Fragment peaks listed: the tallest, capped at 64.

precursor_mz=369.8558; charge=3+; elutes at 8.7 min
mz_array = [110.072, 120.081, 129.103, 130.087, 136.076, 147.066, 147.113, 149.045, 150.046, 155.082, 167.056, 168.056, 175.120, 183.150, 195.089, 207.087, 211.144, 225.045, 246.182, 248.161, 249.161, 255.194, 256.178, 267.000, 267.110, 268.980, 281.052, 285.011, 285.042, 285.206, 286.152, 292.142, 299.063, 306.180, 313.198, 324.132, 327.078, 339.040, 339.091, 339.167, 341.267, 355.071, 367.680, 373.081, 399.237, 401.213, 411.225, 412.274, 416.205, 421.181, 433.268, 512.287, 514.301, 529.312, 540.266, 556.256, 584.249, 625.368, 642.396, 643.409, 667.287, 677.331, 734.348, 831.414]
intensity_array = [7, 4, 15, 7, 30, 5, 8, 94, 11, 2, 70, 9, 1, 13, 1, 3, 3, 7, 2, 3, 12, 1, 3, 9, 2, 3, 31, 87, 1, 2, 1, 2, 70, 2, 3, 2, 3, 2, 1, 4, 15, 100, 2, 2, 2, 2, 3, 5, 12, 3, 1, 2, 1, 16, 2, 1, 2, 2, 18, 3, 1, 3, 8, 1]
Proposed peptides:
#1 IYPGHEYTK: very likely
Modifications: none
Formula: C52H74N12O15
Calculated monoisotopic mass: 1106.5397 Da
Explained intensity: 16%
Bond coverage: 7 of 8
Protein's organism: Saccharomyces cerevisiae
Neutral mass: 1106.546 Da
Order taken from the database: I1-Y2
Annotation: immonium Y = 136.076; y1-H2O = 129.103; y7++ = 416.205; a2 = 249.161; y1 = 147.113; y6 = 734.348; immonium H = 110.072; y1-NH3 = 130.087; y5++ = 339.167; y2 = 248.161; y3 = 411.225; y5 = 677.331; y4 = 540.266; y6++ = 367.680; y7 = 831.414

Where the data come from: Origin (species): Saccharomyces cerevisiae. The sample: material: mitochondria; genotype: wild type; method: Orbitrap Exploris 480, DDA positive mode. Peptides were generated by digestion with trypsin. Method used for fragmentation: HCD.